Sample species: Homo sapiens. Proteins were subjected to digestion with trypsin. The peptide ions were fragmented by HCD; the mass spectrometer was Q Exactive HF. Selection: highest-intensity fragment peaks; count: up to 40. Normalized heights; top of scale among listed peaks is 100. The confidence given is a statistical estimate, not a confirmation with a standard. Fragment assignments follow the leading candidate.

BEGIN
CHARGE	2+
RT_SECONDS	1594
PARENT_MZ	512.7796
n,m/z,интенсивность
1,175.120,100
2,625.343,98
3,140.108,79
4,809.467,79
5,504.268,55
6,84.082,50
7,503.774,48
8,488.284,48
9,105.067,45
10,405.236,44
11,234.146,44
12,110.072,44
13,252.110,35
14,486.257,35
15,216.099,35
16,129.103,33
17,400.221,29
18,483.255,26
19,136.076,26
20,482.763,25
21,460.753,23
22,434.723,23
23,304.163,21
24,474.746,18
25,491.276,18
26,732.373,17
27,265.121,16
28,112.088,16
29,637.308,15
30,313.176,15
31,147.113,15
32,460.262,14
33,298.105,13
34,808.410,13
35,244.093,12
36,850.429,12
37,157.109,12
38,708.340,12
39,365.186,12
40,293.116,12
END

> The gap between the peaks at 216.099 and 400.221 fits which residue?
Delta = 184.122; match: lysine (K) with propionylation (residue mass 184.121).

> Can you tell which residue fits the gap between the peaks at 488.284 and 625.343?
Spacing 137.059 -> histidine (H), residue mass 137.059.

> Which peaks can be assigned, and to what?
175.12,y(1) +R
304.16,y(2) +E
488.28,y(3) +K[+56.0262]
625.34,y(4) +H
313.18,y(4)²⁺
809.47,y(5) +K[+56.0262]
405.24,y(5)²⁺
216.10,b(2) +SQ
400.22,b(3) +K[+56.0262]
157.11,y(1)-H2O
460.26,y(6)-H2O²⁺
460.75,y(6)-NH3²⁺
503.77,prec-H2O²⁺
504.27,prec-NH3²⁺
110.07,Imm-H
112.09,Imm-R-NH3

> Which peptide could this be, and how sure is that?
SQK[+56.0262]HK[+56.0262]ER [0.90]

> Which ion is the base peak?
m/z 175.120 corresponds to y(1), i.e. the last residue (R), charge 1+.

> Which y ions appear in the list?
y1, y2, y3, y4 and y5.

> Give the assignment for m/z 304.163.
The signal at m/z 304.163 corresponds to y(2), namely the last 2 residues (ER), charge 1+.